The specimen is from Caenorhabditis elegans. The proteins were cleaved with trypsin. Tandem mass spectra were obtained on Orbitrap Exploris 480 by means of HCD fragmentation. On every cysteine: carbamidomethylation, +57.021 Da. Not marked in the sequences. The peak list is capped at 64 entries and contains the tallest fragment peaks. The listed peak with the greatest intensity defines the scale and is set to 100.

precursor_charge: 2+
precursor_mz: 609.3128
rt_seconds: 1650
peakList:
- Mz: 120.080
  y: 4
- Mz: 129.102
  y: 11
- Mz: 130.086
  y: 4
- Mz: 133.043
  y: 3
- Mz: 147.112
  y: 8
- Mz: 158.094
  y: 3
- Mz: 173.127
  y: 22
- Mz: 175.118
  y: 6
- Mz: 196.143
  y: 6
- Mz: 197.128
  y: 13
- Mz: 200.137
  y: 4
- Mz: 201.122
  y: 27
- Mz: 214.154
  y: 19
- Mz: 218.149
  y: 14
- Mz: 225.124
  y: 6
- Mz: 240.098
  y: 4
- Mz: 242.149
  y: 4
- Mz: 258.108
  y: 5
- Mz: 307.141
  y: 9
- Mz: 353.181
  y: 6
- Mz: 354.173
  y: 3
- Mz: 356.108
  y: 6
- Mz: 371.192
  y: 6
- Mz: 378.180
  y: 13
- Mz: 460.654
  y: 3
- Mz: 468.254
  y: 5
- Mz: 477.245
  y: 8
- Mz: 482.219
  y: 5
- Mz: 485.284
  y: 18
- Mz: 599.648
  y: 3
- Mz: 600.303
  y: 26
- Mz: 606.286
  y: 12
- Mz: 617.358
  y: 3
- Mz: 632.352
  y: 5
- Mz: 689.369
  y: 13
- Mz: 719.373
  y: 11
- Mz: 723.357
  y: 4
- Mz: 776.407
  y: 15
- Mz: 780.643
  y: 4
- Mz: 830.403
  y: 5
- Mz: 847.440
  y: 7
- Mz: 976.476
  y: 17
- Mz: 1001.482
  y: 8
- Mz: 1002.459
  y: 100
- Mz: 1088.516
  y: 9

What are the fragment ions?
147.112: y1 +K
307.141: y2 +C
378.180: y3 +A
477.245: y4 +V
606.286: y5 +E
719.373: y6 +L
847.440: y7 +Q
976.476: y8 +E
242.149: b2 +QI
371.192: b3 +E
129.102: y1-H2O
130.086: y1-NH3
830.403: y7-NH3
225.124: b2-NH3
353.181: b3-H2O
482.219: b4-NH3
723.357: b6-H2O
214.154: a2
600.303: parent-H2O++
133.043: immonium C(cam)

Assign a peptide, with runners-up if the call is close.
QIEQLEVACK (99%)

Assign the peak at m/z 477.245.
The peak at m/z 477.245 is the ion y4, which here means the last 4 residues (VACK), charge 1+.

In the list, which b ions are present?
b2 and b3.

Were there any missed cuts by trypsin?
No.